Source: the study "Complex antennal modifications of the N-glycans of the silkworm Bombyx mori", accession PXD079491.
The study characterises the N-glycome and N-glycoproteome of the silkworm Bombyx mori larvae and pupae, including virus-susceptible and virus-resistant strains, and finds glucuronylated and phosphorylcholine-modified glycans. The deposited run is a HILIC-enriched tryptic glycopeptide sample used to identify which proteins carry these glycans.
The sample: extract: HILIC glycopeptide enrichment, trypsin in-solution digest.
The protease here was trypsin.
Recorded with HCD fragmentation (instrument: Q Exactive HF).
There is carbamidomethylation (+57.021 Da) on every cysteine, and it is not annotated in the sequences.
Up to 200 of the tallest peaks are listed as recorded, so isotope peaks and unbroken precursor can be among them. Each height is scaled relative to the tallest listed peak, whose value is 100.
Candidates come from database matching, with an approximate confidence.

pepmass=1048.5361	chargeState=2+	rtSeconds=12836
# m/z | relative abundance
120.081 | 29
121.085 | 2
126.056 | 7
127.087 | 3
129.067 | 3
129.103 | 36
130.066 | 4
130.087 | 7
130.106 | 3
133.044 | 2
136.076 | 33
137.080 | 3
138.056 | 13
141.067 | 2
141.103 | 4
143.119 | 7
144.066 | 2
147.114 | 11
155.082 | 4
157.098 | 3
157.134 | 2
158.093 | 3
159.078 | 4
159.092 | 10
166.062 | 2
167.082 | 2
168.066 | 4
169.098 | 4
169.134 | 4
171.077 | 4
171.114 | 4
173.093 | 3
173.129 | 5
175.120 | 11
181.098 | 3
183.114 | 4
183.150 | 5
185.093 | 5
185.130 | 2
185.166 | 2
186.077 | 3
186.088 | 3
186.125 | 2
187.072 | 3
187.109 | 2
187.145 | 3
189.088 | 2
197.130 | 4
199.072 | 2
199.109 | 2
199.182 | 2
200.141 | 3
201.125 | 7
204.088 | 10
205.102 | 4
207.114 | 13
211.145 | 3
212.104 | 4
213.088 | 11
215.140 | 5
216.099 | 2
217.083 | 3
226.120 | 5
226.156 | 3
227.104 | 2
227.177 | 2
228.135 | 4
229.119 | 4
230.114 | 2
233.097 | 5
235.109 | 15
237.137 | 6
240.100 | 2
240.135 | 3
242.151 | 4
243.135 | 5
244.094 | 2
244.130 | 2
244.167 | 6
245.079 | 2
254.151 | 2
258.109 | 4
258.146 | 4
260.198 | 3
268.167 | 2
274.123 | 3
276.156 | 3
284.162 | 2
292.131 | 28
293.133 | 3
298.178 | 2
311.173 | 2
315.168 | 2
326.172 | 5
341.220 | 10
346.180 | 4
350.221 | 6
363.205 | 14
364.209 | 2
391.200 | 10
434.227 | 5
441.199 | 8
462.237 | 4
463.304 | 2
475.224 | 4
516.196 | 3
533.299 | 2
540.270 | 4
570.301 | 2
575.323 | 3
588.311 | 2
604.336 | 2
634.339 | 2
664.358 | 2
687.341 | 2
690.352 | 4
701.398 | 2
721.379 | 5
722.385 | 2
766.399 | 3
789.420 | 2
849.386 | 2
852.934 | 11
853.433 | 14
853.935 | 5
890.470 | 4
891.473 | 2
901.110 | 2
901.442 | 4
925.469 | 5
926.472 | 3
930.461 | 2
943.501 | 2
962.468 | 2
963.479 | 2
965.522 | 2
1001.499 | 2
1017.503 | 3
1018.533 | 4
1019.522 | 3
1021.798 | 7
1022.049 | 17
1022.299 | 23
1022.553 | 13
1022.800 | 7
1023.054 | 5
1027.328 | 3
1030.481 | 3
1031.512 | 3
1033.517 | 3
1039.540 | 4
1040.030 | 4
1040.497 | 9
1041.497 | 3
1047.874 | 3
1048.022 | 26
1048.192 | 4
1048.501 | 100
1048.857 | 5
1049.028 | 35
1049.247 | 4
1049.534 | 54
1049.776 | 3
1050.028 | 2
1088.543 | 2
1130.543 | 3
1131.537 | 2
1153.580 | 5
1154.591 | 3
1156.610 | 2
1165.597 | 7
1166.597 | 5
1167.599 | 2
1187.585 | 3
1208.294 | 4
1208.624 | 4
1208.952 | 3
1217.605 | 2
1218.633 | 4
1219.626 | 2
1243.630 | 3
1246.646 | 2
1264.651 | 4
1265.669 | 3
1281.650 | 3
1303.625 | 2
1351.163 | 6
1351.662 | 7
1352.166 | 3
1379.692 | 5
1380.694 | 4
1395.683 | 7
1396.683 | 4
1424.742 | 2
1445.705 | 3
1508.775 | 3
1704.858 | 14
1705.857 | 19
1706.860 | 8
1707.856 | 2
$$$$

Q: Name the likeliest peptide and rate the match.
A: TMLELLNQLDGFSSTADIK
Probability correct: 99%

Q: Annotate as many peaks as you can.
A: 147.114 y1; 260.198 y2; 634.339 y6; 721.379 y7; 925.469 y9; 1040.497 y10; 1153.580 y11; 1281.650 y12; 1395.683 y13; 1508.775 y14; 233.097 b2; 346.180 b3; 475.224 b4; 588.311 b5; 701.398 b6; 943.501 b8; 129.103 y1-H2O; 130.087 y1-NH3; 570.301 b5-H2O; 1445.705 b13-NH3; 205.102 a2; 1039.540 prec-H2O²⁺; 120.081 imm. F; 121.085 imm. F 13C; 130.106 y1-H2O 13C; 722.385 y7 13C; 926.472 y9 13C; 1041.497 y10 13C; 1154.591 y11 13C; 1396.683 y13 13C
Another precursor seems to contribute: AYGVPDIDVFQTVDLWEK, 2+, precursor 1048.02. Ions: 235.109 b2; 276.156 y2; 292.131 b3; 391.200 b4; 462.237 y3; 575.323 y4; 690.352 y5; 789.420 y6; 890.470 y7; 930.461 b9; 1018.533 y8; 1165.597 y9; 1379.692 y11; 1704.858 y14